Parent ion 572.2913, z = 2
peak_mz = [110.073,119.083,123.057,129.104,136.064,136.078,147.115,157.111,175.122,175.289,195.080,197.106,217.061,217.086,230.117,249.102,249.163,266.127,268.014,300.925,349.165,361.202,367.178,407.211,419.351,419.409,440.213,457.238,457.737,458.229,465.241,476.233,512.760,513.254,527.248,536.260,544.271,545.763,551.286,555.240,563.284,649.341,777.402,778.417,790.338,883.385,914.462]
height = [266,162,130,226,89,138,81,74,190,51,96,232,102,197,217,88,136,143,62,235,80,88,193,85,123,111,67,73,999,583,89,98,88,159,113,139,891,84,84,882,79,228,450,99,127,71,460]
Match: TQHQIEMTR (99%)
Theoretical neutral mass: 1142.5502 Da
Share of listed intensity explained: 40%
Protein match: 2-succinyl-5-enolpyruvyl-6-hydroxy-3-cyclohexene-1-carboxylate synthase (menD, A0A1D2LSD9)
Residues: 2-10
Measured neutral mass: 1142.568 Da
Assigned peaks:
m/z 110.07: imm H
m/z 157.11: y1-H2O
m/z 175.12: y1
m/z 230.12: b2
m/z 349.17: b3-H2O
m/z 367.18: b3
m/z 407.21: y3
m/z 457.74: y7^2
m/z 476.23: b8-H2O^2
m/z 512.76: y8-H2O^2
m/z 513.25: y8-NH3^2
m/z 536.26: y4
m/z 563.28: precursor-H2O^2
m/z 649.34: y5
m/z 777.40: y6
m/z 914.46: y7

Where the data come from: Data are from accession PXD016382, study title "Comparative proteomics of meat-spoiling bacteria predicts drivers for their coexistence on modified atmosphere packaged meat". The sample: material: bacterial cells; medium: meat simulation medium; time: exponential growth phase. Enzyme used for proteolysis: trypsin. Acquisition: HCD on Q Exactive HF-X.